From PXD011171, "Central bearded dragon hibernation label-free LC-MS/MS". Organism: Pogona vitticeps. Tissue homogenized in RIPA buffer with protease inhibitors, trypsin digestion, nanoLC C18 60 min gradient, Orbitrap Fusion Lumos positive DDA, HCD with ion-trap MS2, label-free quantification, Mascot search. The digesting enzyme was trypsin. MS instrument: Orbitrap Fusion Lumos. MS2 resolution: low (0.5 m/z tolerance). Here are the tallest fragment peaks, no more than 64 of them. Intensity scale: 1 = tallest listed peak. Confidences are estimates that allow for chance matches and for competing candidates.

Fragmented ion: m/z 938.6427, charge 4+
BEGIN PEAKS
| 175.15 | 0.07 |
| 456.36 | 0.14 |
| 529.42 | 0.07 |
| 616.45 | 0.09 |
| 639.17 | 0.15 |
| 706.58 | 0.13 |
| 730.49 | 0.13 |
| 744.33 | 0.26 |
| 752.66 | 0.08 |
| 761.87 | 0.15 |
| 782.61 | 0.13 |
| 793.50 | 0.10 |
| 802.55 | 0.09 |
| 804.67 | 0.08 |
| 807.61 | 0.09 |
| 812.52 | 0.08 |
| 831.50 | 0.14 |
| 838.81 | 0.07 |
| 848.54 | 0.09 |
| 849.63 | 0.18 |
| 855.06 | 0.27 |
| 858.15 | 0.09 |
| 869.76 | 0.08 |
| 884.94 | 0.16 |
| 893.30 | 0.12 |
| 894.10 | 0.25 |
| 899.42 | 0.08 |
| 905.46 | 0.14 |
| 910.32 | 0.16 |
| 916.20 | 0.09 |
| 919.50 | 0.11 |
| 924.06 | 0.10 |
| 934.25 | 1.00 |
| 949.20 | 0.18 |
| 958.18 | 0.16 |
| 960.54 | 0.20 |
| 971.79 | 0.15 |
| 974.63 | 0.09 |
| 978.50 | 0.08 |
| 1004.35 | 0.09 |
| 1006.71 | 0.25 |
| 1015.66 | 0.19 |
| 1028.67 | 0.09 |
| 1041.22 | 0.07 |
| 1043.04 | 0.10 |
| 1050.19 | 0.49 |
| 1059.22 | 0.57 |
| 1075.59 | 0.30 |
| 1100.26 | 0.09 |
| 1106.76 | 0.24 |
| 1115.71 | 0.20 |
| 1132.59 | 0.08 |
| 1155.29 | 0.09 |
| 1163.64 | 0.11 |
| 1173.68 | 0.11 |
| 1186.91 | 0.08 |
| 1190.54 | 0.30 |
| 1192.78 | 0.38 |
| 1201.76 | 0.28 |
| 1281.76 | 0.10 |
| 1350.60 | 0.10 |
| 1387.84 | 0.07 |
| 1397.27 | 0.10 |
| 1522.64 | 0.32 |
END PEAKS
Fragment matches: 175.15 y1 +R | 793.50 y12++ | 858.15 y13++ +E | 958.18 y15++ +EA | 639.17 y15+++ | 1015.66 y16++ +D | 1059.22 y17++ +S | 706.58 y17+++ | 1115.71 y18++ +L | 744.33 y18+++ | 1201.76 y20++ +GD | 1281.76 y21++ +C(cam) | 855.06 y21+++ | 1132.59 y28+++ | 456.36 b4 | 616.45 b5 +C(cam) | 730.49 b6 +N | 831.50 b7 +T | 960.54 b8 +E | 1075.59 b9 +D | 1190.54 b10 +D | 1350.60 b11 +C(cam) | 1522.64 b13 +GD | 761.87 b13++ | 919.50 b16++ +LSD | 949.20 y15-H2O++ | 1006.71 y16-H2O++ | 1106.76 y18-H2O++ | 1192.78 y20-H2O++ | 1387.84 y23-H2O++ | 529.42 b9-H2O++ | 893.30 y22+++ or y14++ | 934.25 p-H2O++++
Ranked matches: {"SRLVC(cam)NTEDDC(cam)GDLSDEAEC(cam)ENERPPPC(cam)RDR": "secure"}
Elemental formula: C144H231N49O61S4
Monoisotopic mass: 3750.5363 Da
Explained intensity: 65%
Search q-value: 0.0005
Residues the ladder does not order: S1-L3, G12-D13, E17-A18, C20-D30